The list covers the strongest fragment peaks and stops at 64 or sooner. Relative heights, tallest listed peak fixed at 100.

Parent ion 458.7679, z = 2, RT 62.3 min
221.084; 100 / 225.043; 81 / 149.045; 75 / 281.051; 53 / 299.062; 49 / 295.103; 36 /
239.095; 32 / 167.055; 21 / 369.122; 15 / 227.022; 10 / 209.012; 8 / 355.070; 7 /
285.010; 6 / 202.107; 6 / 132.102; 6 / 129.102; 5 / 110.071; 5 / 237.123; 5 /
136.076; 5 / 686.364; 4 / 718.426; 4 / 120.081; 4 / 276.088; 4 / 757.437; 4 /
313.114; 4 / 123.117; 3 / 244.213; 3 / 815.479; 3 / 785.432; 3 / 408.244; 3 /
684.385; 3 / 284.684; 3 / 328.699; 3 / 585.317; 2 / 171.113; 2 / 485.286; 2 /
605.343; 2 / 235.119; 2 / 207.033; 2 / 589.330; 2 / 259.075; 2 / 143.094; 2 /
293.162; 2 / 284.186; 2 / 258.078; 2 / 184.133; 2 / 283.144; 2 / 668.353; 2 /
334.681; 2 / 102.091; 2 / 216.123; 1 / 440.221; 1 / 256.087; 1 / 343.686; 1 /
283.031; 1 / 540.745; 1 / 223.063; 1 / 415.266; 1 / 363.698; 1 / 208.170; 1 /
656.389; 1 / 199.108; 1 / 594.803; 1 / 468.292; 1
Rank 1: TPIRMSVL (confidence 90%)
Calculated mass: 915.5212 Da | Error: +0.1 ppm | Matched intensity: 6% | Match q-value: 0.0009 | Observed mass: 915.521 Da | Stretches of unproven order: M5-S6
Explained peaks:
  132.102 y1
  686.364 b6
  718.426 y6
  757.437 a7
  815.479 y7
  785.432 b7
  408.244 y7 2+
  171.113 a2
  605.343 y5
  668.353 b6-H2O
  334.681 b6-H2O 2+
  343.686 b6 2+
  199.108 b2
  468.292 b4

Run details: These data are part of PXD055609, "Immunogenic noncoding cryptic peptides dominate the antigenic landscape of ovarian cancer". The sample was prepared from Homo sapiens. Sample details: clinical group: metastatic ovarian cancer; extract: HLA class I immunopeptidome. Was there a digestion step? No, the peptides were measured without protease treatment. Peptides were fragmented with HCD and the spectra were recorded on Orbitrap Eclipse.